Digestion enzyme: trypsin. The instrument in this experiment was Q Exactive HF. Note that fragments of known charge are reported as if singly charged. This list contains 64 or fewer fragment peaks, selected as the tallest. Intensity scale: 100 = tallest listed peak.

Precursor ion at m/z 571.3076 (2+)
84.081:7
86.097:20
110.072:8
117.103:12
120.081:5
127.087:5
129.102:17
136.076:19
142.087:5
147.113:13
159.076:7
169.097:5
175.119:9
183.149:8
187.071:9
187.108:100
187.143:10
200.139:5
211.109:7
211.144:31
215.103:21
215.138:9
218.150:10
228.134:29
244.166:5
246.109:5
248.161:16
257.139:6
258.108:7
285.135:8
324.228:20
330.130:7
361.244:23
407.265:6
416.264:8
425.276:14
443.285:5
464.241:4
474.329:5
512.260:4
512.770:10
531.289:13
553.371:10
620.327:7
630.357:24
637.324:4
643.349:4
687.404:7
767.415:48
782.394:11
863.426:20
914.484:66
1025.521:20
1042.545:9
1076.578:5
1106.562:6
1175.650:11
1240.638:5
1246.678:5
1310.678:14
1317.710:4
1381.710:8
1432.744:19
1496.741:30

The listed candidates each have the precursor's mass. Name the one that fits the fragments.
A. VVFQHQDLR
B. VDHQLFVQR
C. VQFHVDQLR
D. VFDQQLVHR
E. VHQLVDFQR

Choice C, VQFHVDQLR.

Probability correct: 0.99
Peak assignments:
y_1	175.119
y_3	416.264
y_4	531.289
y_5	630.357
y_6	767.415
y_7	914.484
y_8	1042.545
b_2	228.134
b_4	512.260
y_8-NH3	1025.521
y_8-H2O++	512.770
b_2-NH3	211.109
a_2	200.139
immonium L/I	86.097
immonium H	110.072
immonium F	120.081